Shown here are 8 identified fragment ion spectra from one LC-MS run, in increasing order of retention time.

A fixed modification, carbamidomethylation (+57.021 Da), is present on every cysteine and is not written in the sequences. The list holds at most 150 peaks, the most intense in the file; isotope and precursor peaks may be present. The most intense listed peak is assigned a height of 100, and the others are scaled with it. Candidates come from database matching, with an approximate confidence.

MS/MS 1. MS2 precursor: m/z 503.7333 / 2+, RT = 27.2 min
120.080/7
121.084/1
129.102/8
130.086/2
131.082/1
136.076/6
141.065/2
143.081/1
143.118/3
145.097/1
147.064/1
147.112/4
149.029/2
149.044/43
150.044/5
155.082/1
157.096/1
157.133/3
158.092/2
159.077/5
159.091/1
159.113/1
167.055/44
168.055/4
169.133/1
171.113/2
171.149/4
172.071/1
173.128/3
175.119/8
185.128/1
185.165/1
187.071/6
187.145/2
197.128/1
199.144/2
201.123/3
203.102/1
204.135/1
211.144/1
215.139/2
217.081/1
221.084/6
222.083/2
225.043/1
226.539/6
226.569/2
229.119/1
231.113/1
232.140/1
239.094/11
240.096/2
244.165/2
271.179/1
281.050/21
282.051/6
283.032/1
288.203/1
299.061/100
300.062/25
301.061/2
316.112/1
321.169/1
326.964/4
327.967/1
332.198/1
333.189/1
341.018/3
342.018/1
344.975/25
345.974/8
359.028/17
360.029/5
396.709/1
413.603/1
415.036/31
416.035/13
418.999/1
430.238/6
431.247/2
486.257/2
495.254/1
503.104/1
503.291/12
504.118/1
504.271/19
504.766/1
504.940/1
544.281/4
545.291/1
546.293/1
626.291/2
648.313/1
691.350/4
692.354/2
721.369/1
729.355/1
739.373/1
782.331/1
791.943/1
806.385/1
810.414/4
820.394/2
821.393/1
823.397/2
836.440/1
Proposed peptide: DAEFNPTGR - probable, 90%
Assigned peaks:
* 175.119 = y1 +R
* 232.140 = y2 +G
* 333.189 = y3 +T
* 430.238 = y4 +P
* 544.281 = y5 +N
* 691.350 = y6 +F
* 820.394 = y7 +E
* 187.071 = b2 +DA
* 316.112 = b3 +E
* 158.092 = y1-NH3
* 159.077 = a2
* 120.080 = imm. F
* 121.084 = imm. F isotope
* 692.354 = y6 isotope
* 821.393 = y7 isotope

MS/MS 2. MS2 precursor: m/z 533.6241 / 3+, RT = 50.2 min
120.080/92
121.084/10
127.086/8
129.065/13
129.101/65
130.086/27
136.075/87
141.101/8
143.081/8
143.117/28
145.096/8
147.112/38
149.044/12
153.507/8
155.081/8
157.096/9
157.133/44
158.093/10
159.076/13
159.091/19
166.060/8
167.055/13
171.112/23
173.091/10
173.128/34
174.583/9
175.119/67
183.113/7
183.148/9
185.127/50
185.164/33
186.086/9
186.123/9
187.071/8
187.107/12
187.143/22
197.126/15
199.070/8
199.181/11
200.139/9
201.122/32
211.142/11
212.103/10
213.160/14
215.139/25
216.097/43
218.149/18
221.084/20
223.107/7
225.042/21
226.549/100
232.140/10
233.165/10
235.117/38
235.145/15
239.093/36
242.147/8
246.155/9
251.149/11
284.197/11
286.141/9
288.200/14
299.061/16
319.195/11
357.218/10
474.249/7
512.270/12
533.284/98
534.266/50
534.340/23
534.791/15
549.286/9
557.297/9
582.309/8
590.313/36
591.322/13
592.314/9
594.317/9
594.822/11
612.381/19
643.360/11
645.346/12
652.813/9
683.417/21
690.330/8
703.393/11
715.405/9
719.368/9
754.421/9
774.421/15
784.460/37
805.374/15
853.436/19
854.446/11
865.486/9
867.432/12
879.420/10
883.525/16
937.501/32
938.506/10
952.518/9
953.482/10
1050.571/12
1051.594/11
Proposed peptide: TNVPHIYAIGDVTAK - secure, 99%
Assigned peaks:
* 147.112 = y1 +K
* 218.149 = y2 +A
* 319.195 = y3 +T
* 590.313 = y6 +GDV
* 703.393 = y7 +I
* 774.421 = y8 +A
* 937.501 = y9 +Y
* 1050.571 = y10 +I
* 594.317 = y11++ +H
* 216.097 = b2 +TN
* 549.286 = b5 +VPH
* 129.101 = y1-H2O
* 130.086 = y1-NH3
* 200.139 = y2-H2O
* 201.122 = y2-NH3
* 199.070 = b2-NH3
* 645.346 = b6-NH3
* 879.420 = b8-NH3
* 242.147 = internal AIG
* 136.075 = imm. Y
* 591.322 = y6 isotope
* 594.822 = y11++ isotope
* 938.506 = y9 isotope

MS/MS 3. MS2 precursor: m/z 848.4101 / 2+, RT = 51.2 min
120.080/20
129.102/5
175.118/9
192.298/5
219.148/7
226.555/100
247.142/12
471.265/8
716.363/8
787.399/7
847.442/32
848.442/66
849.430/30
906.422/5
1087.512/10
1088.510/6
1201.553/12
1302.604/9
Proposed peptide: VFFTNGGADANENAIR - probable, 90%
Assigned peaks:
* 175.118 = y1 +R
* 716.363 = y6
* 787.399 = y7 +A
* 1087.512 = y11
* 1201.553 = y12 +N
* 1302.604 = y13 +T
* 247.142 = b2 +VF
* 219.148 = a2
* 120.080 = imm. F
* 1088.510 = y11 isotope

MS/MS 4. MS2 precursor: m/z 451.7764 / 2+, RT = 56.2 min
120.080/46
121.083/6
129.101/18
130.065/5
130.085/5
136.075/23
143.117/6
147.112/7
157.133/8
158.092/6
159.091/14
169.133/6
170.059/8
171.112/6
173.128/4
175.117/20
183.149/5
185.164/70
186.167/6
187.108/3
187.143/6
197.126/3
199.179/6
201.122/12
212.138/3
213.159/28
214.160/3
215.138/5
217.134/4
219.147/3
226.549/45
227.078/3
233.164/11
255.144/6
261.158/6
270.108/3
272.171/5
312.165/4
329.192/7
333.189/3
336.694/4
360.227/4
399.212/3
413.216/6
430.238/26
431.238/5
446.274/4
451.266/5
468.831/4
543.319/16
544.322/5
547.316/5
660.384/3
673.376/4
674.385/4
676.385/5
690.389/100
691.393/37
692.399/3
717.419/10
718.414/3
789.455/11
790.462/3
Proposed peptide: LVFLTGPR - secure, 99%
Assigned peaks:
* 175.117 = y1 +R
* 272.171 = y2 +P
* 329.192 = y3 +G
* 430.238 = y4 +T
* 543.319 = y5 +L
* 690.389 = y6 +F
* 789.455 = y7 +V
* 213.159 = b2 +LV
* 360.227 = b3 +F
* 158.092 = y1-NH3
* 255.144 = y2-NH3
* 312.165 = y3-NH3
* 413.216 = y4-NH3
* 336.694 = y6-H2O++
* 185.164 = a2
* 187.143 = internal LT-CO
* 197.126 = internal LT-H2O
* 215.138 = internal LT
* 233.164 = internal FL-CO
* 261.158 = internal FL
* 120.080 = imm. F
* 121.083 = imm. F isotope
* 186.167 = a2 isotope
* 214.160 = b2 isotope
* 431.238 = y4 isotope
* 544.322 = y5 isotope
* 691.393 = y6 isotope
* 692.399 = y6 2nd isotope
* 790.462 = y7 isotope

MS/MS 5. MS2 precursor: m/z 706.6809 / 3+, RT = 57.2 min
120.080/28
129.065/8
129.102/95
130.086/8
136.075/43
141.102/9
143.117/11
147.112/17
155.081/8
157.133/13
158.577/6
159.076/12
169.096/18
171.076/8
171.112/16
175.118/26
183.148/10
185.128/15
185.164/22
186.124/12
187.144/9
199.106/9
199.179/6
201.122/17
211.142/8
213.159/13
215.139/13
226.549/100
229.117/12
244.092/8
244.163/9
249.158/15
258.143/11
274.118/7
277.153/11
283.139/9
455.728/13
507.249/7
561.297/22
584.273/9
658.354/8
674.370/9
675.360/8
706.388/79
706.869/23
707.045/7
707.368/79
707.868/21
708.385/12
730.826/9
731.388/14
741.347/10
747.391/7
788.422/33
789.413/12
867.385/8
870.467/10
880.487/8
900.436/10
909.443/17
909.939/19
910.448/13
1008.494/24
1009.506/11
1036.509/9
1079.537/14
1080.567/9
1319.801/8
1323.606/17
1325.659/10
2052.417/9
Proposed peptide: DGKPLFHDEAGYGGLSDLAR - secure, 99%
Assigned peaks:
* 175.118 = y1 +R
* 561.297 = y5
* 674.370 = y6 +L
* 788.422 = y8 +GG
* 1008.494 = y10 +GY
* 1079.537 = y11 +A
* 1323.606 = y13 +DE
* 909.443 = y17++
* 658.354 = b6
* 455.728 = b8++ +HD
* 584.273 = b11++ +EAG
* 900.436 = y17-H2O++
* 283.139 = b3-H2O
* 258.143 = internal GLS
* 120.080 = imm. F
* 136.075 = imm. Y
* 909.939 = y17++ isotope
* 910.448 = y17++ 2nd isotope
* 1009.506 = y10 isotope

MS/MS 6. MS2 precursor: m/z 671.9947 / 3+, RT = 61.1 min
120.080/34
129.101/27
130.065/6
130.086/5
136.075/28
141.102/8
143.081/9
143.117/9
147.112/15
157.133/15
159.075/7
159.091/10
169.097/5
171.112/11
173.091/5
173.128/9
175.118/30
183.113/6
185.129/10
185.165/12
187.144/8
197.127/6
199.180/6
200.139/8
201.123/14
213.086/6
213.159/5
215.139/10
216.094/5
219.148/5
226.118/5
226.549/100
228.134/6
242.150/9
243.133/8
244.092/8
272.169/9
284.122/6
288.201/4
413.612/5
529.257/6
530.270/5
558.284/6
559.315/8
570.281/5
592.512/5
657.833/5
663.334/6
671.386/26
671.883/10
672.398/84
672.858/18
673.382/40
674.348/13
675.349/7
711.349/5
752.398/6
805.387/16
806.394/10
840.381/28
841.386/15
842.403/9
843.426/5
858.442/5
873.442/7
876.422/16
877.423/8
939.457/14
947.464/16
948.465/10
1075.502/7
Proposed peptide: VNRPDEEVQAAMDEAALR - secure, 99%
Assigned peaks:
* 175.118 = y1 +R
* 288.201 = y2 +L
* 559.315 = y5 +EAA
* 674.348 = y6 +D
* 805.387 = y7 +M
* 876.422 = y8 +A
* 947.464 = y9 +A
* 1075.502 = y10 +Q
* 711.349 = b6
* 840.381 = b7 +E
* 939.457 = b8 +V
* 529.257 = y10-H2O++
* 675.349 = y6 isotope
* 806.394 = y7 isotope
* 841.386 = b7 isotope
* 877.423 = y8 isotope
* 948.465 = y9 isotope

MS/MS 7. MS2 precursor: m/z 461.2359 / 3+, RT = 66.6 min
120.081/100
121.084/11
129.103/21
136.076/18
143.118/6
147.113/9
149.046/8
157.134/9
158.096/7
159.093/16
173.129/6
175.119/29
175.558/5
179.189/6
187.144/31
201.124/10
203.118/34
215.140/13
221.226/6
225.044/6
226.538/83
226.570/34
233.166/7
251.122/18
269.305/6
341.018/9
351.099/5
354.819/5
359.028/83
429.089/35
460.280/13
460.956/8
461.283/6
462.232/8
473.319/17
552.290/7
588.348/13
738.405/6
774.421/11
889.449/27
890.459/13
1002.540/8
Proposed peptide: FMTLDWDGKIR - secure, 99%
Assigned peaks:
* 175.119 = y1 +R
* 473.319 = y4 +GKI
* 588.348 = y5 +D
* 774.421 = y6 +W
* 889.449 = y7 +D
* 1002.540 = y8 +L
* 552.290 = y9++ +T
* 251.122 = a2
* 120.081 = imm. F
* 159.093 = imm. W
* 121.084 = imm. F isotope
* 890.459 = y7 isotope

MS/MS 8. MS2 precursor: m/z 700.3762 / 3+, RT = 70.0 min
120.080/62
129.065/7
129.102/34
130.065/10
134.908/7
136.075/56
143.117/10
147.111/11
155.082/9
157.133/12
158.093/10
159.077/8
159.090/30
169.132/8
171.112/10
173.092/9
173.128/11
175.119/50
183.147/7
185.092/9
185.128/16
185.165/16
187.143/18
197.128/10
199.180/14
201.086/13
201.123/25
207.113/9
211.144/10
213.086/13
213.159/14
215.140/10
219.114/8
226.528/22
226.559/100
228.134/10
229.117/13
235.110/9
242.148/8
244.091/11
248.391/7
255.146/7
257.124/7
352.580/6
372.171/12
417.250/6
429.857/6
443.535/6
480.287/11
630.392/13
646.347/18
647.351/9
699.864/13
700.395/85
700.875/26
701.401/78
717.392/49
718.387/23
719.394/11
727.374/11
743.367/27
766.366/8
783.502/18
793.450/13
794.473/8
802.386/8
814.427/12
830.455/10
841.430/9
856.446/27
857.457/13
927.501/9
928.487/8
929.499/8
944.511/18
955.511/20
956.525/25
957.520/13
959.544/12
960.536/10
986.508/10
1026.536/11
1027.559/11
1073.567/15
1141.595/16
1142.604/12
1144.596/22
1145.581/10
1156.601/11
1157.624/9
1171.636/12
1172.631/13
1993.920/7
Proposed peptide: KAETNAQLVAENIATQLER - secure, 99%
Assigned peaks:
* 175.119 = y1 +R
* 417.250 = y3 +LE
* 646.347 = y5 +TQ
* 717.392 = y6 +A
* 944.511 = y8 +NI
* 1073.567 = y9 +E
* 1144.596 = y10 +A
* 743.367 = b7
* 856.446 = b8 +L
* 955.511 = b9 +V
* 727.374 = b14++
* 158.093 = y1-NH3
* 927.501 = y8-NH3
* 647.351 = y5 isotope

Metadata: Proteins recovered from the wall material of a royal tomb were analysed by metaproteomics, without prior assumptions, to identify proteins and their taxonomic origins and so reconstruct the materials used in consecration rituals. One wall sample was prepared with short or long SDS-PAGE migration, with or without cysteine-modifying reagents. The sample: material: tomb wall material. Protein digestion was performed with trypsin. Instrument and fragmentation method: Orbitrap Exploris 480, HCD.